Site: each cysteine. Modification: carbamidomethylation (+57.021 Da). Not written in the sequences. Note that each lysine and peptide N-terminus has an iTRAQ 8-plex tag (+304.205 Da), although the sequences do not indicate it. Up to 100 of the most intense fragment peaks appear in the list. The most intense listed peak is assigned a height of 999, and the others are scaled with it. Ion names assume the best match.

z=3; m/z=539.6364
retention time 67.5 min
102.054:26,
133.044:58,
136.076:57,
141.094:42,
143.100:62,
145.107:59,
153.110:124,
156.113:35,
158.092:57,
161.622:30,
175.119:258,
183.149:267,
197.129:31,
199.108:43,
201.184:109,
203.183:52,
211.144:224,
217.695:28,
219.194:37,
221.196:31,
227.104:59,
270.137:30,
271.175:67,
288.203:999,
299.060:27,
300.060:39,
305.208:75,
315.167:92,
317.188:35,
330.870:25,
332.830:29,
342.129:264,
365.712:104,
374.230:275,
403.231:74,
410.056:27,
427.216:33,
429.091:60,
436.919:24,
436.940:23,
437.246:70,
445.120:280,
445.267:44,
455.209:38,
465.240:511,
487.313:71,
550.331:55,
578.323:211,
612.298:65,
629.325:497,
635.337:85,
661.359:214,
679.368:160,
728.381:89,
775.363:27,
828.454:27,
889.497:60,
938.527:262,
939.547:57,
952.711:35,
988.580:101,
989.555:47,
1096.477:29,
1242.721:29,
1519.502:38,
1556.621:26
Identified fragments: 288.203 = y2, 465.240 = b1, 629.325 = y5, 183.149 = PL-CO internal, 342.129 = PED internal, 938.527 = y8, 175.119 = y1, 211.144 = PL internal, 661.359 = b3-H2O, 578.323 = b2, 679.368 = b3, 988.580 = b6, 315.167 = y5^2, 728.381 = y6, 305.208 = whole tag, 403.231 = y3, 437.246 = a1, 271.175 = y2-NH3, 612.298 = y5-NH3, 889.497 = b5, 227.104 = PE internal, 133.044 = imm(C(cam)), 158.092 = y1-NH3, 550.331 = a2, 199.108 = TP internal, 455.209 = PEDL internal, 197.129 = VP internal, 102.054 = imm(E)
Ranking: {"CLTPLVPEDLR": "99%"}
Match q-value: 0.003 | Observed mass: 1615.887 Da | Residues whose order the peaks leave open: P4-L5, P7-E8

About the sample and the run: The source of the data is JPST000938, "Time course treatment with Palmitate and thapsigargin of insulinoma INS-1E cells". The sample is from Rattus rattus. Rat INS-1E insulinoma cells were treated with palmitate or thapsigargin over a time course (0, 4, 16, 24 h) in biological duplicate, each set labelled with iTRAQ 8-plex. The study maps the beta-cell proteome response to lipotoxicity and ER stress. Recorded for this sample: material: INS-1E insulinoma cells; strain: INS-1E. Protease used: trypsin. Which instrument and fragmentation? LTQ Orbitrap Velos and HCD.